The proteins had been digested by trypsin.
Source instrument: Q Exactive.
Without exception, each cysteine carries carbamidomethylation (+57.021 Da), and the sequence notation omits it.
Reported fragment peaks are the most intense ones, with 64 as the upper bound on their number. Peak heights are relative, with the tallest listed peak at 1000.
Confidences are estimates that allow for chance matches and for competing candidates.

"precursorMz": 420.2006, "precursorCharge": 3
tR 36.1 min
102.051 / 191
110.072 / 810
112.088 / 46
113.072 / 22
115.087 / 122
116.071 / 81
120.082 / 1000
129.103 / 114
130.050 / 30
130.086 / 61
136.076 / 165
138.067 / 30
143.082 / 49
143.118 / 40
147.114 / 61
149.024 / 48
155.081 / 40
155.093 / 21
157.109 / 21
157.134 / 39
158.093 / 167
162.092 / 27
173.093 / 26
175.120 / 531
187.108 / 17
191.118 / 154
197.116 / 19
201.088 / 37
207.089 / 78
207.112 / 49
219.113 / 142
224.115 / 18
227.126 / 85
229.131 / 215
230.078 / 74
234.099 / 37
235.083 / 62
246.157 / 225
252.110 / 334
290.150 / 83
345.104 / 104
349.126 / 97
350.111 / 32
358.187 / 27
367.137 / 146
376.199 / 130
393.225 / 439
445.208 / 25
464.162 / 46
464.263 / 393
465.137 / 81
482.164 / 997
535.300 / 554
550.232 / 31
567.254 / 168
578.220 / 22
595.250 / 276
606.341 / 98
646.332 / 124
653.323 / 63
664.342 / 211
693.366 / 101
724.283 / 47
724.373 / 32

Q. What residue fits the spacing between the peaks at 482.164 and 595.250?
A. The residue matching the gap of 113.086 is leucine or isoleucine (L/I), residue mass 113.084.

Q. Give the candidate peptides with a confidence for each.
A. HNDDIEAAFAR, probability 99%

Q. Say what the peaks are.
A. 175.120: y1, 246.157: y2, 393.225: y3, 197.116: y3++, 464.263: y4, 535.300: y5, 664.342: y6, 252.110: b2, 367.137: b3, 482.164: b4, 595.250: b5, 157.109: y1-H2O, 158.093: y1-NH3, 229.131: y2-NH3, 376.199: y3-NH3, 646.332: y6-H2O, 234.099: b2-H2O, 235.083: b2-NH3, 349.126: b3-H2O, 350.111: b3-NH3, 465.137: b4-NH3, 578.220: b5-NH3, 224.115: a2, 567.254: a5, 115.087: internal AA-CO, 143.082: internal AA, 173.093: internal EA-CO, 191.118: internal AF-CO, 201.088: internal EA, 219.113: internal AF, 230.078: internal ND, 290.150: internal AAF, 345.104: internal NDD, 110.072: immonium H, 112.088: immonium R-NH3, 120.082: immonium F

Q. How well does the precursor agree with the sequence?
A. The computed m/z is 420.1985; the error is therefore +4.9 ppm.